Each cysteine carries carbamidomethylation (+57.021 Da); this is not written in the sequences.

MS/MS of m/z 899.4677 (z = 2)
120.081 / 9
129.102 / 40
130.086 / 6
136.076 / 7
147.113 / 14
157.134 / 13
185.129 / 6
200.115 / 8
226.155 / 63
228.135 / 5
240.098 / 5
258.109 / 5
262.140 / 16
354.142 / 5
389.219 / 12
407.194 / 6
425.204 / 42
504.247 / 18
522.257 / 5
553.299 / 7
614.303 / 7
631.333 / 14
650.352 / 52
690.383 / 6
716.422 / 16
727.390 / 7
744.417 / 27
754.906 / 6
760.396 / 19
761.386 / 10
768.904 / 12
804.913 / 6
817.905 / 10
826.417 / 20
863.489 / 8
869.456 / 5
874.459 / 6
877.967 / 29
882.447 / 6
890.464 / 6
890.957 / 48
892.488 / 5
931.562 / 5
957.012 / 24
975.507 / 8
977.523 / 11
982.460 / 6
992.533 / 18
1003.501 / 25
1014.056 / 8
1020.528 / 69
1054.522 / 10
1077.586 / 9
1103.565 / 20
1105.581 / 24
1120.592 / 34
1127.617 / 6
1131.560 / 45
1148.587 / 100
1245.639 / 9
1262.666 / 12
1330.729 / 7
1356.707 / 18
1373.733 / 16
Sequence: [Acetyl]-RFGIN[Deamidated]IFEQPKYDK
Estimated probability: 90%
Elemental formula: C84H124N20O24
Calculated mass: 1796.9097 Da
Precursor mass error: +6.2 ppm
Bonds covered: 8 of 13
Residues whose order the peaks leave open: R1-N5, F7-E8
Annotation:
120.081 / 9 <imm F>
129.102 / 40 <y1-H2O>
130.086 / 6 <y1-NH3>
136.076 / 7 <imm Y>
147.113 / 14 <y1>
157.134 / 13 <?>
185.129 / 6 <?>
200.115 / 8 <?>
226.155 / 63 <PK internal>
228.135 / 5 <?>
240.098 / 5 <EQ-H2O internal>
258.109 / 5 <EQ internal>
262.140 / 16 <y2>
354.142 / 5 <?>
389.219 / 12 <PKY internal>
407.194 / 6 <y3-H2O>
425.204 / 42 <y3>
504.247 / 18 <PKYD internal>
522.257 / 5 <?>
553.299 / 7 <y4>
614.303 / 7 <b5-NH3>
631.333 / 14 <b5>
650.352 / 52 <y5>
690.383 / 6 <?>
716.422 / 16 <a6>
727.390 / 7 <b6-NH3>
744.417 / 27 <b6>
754.906 / 6 <?>
760.396 / 19 <y6-H2O>
761.386 / 10 <y6-NH3>
768.904 / 12 <b12^2+>
804.913 / 6 <?>
817.905 / 10 <b13-NH3^2+>
826.417 / 20 <b13^2+>
863.489 / 8 <?>
869.456 / 5 <?>
874.459 / 6 <b7-NH3>
877.967 / 29 <?>
882.447 / 6 <?>
890.464 / 6 <prec-H2O^2+>
890.957 / 48 <prec-NH3^2+>
892.488 / 5 <?>
931.562 / 5 <?>
957.012 / 24 <?>
975.507 / 8 <?>
977.523 / 11 <?>
982.460 / 6 <?>
992.533 / 18 <a8>
1003.501 / 25 <b8-NH3>
1014.056 / 8 <?>
1020.528 / 69 <b8>
1054.522 / 10 <y8>
1077.586 / 9 <?>
1103.565 / 20 <?>
1105.581 / 24 <?>
1120.592 / 34 <a9>
1127.617 / 6 <?>
1131.560 / 45 <b9-NH3>
1148.587 / 100 <b9>
1245.639 / 9 <b10>
1262.666 / 12 <?>
1330.729 / 7 <?>
1356.707 / 18 <b11-NH3>
1373.733 / 16 <b11>

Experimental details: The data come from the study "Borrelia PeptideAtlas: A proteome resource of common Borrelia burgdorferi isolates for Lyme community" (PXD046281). Taxonomy: Borreliella burgdorferi. Sample details: run type: fraction series; strain: B31-5A4; extract: total proteome, high pH reversed-phase fractionation; fraction: fraction 12.